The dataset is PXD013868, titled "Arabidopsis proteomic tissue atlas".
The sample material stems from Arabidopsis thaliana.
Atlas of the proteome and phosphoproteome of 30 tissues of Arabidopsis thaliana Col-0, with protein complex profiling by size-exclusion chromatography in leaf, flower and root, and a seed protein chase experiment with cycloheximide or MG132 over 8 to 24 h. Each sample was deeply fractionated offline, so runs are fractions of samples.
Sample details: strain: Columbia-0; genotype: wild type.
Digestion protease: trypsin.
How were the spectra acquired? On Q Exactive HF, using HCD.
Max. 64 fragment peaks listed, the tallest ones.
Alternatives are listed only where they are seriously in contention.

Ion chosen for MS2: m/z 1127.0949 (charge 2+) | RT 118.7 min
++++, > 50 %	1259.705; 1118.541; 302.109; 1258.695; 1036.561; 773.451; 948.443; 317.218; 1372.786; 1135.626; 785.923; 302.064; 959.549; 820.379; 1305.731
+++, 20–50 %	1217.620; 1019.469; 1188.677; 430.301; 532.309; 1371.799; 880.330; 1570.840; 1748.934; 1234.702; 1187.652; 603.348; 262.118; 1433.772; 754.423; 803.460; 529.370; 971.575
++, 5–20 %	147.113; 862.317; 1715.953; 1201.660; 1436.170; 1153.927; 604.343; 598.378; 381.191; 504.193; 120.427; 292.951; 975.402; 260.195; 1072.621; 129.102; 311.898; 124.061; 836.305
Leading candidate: [Gln->pyro-Glu]-QTLEDIHQAVVGSAYEVIGLK (confidence 99%)
Calculated mass: 2252.1689 Da
Error: +2.8 ppm
Explained intensity: 44%
Bond coverage: 11 of 20
Precursor neutral mass: 2252.175 Da
Residues the ladder does not order: Q1-I6, G12-E16
Fragment assignments: 129.102 y1-H2O | 147.113 y1 | 260.195 y2 | 317.218 y3 | 430.301 y4 | 529.370 y5 | 785.923 y15^2+ | 803.460 y7-H2O | 820.379 b7 | 948.443 b8 | 1019.469 b9 | 1036.561 y10 | 1118.541 b10 | 1135.626 y11 | 1217.620 b11 | 1234.702 y12 | 1305.731 y13 | 1433.772 y14 | 1570.840 y15